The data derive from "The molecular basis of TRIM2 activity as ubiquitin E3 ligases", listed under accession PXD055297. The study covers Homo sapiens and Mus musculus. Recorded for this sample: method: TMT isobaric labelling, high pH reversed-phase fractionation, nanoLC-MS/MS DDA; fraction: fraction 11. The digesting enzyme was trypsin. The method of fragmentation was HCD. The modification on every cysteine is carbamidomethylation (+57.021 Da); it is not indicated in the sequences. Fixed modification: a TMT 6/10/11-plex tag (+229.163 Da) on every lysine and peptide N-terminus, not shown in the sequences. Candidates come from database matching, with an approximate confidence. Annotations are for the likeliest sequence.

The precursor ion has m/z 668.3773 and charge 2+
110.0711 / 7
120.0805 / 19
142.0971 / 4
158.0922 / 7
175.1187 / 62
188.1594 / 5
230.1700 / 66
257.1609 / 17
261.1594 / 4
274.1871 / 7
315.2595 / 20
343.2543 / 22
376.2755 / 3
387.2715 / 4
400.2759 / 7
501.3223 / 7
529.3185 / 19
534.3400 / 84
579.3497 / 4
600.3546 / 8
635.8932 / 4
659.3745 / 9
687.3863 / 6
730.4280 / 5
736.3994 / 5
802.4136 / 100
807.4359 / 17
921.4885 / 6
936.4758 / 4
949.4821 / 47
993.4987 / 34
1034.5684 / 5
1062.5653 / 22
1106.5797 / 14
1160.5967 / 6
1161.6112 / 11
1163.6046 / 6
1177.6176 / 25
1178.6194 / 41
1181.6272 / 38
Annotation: 175.1187 y1, 274.1871 y2, 387.2715 y3, 534.3400 y4, 736.3994 y6, 807.4359 y7, 936.4758 y8, 993.4987 y9, 343.2543 b1, 400.2759 b2, 529.3185 b3, 600.3546 b4, 687.3863 b5, 802.4136 b6, 949.4821 b7, 1062.5653 b8, 158.0922 y1-NH3, 257.1609 y2-NH3, 315.2595 a1, 501.3223 a3, 921.4885 a7, 1034.5684 a8, 659.3745 precursor-H2O++, 261.1594 int(FI), 120.0805 Imm-F, 230.1700 whole tag
Interpretation: LGEASDFIVR, 99%
Calculated mass: 1334.7397 Da
Error: +0.3 ppm
Explained intensity: 78%
Cleavages seen: 9 of 9
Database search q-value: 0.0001
Precursor neutral mass: 1334.740 Da